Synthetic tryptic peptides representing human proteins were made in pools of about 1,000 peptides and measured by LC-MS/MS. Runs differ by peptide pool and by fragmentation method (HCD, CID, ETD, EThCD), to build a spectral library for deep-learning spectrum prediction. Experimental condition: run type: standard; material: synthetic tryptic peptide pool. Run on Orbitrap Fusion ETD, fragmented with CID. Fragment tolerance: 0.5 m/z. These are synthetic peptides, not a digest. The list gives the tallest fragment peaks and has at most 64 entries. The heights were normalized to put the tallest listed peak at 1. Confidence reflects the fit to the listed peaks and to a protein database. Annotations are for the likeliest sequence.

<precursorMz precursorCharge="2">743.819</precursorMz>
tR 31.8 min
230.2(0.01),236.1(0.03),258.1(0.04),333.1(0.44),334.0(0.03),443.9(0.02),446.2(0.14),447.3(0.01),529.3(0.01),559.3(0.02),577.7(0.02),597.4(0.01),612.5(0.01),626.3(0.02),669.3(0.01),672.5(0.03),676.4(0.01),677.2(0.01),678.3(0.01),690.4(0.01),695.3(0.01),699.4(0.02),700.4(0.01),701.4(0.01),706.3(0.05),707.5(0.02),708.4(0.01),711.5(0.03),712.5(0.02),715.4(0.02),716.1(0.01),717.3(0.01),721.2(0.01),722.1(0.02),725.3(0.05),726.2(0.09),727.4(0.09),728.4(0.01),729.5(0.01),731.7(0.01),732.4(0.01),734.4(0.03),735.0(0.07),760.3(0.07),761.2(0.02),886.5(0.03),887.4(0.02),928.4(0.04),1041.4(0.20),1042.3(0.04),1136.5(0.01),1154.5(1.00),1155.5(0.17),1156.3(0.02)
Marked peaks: 236.1 -> y2, 333.1 -> y3, 446.2 -> y4, 447.3 -> y4 isotope, 626.3 -> b12^2, 706.3 -> b13^2, 727.4 -> y7, 728.4 -> y7 isotope, 735.0 -> parent-H2O^2, 760.3 -> b7, 761.2 -> b7 isotope, 928.4 -> b9, 1041.4 -> b10, 1042.3 -> b10 isotope, 1154.5 -> b11, 1155.5 -> b11 isotope
Proposed peptides: {"M(+15.99)DSHSGEPALLPC(+57.02)G": 0.99}
Mods: oxidation on M1 and carbamidomethylation on C13; Molecular formula: C60H95N17O23S2; Calculated monoisotopic mass: 1485.6228 Da; Matched intensity: 77%; Backbone bonds with an ion: 6 of 13; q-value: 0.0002; Neutral mass: 1485.623 Da; Specificity: one end was not made by the enzyme; Order not fixed by the main ion series: M1-E7, P8-A9